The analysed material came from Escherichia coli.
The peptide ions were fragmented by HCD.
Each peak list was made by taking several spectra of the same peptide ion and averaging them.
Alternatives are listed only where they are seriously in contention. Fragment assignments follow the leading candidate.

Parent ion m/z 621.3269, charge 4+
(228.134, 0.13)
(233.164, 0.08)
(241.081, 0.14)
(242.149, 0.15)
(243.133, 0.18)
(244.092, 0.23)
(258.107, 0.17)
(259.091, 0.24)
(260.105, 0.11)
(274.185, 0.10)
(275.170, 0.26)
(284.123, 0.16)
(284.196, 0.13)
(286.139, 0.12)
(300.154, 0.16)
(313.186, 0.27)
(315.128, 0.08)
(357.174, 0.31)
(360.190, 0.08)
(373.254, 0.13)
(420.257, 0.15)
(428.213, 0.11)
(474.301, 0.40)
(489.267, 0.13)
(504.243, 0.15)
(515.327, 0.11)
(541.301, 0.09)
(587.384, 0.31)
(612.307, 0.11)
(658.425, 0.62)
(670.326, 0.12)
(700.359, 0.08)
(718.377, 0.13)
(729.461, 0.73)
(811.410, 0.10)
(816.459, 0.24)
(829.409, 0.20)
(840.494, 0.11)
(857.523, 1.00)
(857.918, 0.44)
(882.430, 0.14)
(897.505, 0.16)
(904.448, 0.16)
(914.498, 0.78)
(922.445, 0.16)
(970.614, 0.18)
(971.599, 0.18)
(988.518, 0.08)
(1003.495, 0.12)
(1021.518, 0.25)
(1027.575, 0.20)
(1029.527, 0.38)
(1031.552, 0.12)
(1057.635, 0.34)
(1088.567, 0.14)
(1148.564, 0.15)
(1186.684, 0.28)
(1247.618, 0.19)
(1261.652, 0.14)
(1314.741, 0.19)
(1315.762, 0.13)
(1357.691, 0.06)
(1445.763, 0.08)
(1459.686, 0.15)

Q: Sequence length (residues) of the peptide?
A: 23 residues long.

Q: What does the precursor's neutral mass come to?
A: The neutral mass is 2481.278 Da, from (m/z − 1.00728) × 4.

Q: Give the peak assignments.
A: 242.149 (int. IQ), 258.107 (int. QE), 274.185 (y2), 286.139 (int. GEV), 300.154 (int. LGE), 313.186 (int. IQA), 360.190 (b3-H2O), 373.254 (y3), 420.257 (y8-H2O^2), 474.301 (y4), 587.384 (y5), 658.425 (y6), 718.377 (b7-H2O), 729.461 (y7), 840.494 (y8-NH3), 857.523 (y8), 904.448 (b9-H2O), 922.445 (b9), 970.614 (y9), 1003.495 (b10-H2O), 1021.518 (b10), 1057.635 (y10), 1186.684 (y11), 1314.741 (y12), 1315.762 (y12 isotope)

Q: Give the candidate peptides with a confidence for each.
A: LTYTGSLGEVM[+15.9949]QESIQAALTVVR
Conf.: 99%

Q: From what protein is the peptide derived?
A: Lon protease (lon, P0A9M0), residues 624 to 646.

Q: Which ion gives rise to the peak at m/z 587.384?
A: That's y5 at m/z 587.384, in other words the last 5 residues (LTVVR), charge 1+.

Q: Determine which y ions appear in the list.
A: y2, y3, y4, y5, y6, y7, y8, y9, y10, y11 and y12.